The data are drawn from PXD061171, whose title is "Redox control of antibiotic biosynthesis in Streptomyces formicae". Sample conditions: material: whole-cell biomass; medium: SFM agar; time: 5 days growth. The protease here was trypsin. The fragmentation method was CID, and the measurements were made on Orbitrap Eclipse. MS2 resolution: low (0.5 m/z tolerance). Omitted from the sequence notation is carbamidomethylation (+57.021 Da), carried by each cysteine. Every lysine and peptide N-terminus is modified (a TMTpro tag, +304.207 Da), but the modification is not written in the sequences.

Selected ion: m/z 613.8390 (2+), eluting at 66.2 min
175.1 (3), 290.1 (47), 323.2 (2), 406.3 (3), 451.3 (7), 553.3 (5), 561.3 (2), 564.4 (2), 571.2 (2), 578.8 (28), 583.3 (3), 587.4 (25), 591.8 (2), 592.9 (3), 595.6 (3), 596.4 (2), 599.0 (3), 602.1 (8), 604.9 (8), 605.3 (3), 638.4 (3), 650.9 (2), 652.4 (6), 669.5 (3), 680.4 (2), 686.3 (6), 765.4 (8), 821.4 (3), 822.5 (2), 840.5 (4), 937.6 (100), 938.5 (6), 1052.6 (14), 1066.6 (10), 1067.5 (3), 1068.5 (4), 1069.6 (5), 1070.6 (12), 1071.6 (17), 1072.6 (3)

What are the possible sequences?
#1 TFVLGDDR, 99%

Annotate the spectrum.
175.1 = y1, 290.1 = y2, 406.3 = b1, 553.3 = b2, 604.9 = prec-18^2, 652.4 = b3, 765.4 = b4, 821.4 = y7, 822.5 = b5, 937.6 = b6, 938.5 = b6 M+1, 1052.6 = b7

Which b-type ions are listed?
b1, b2, b3, b4, b5, b6 and b7.

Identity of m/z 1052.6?
At m/z 1052.6 the ion is b7, which denotes the first 7 residues (TFVLGDD), charge 1+.

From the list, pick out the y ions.
y1, y2 and y7.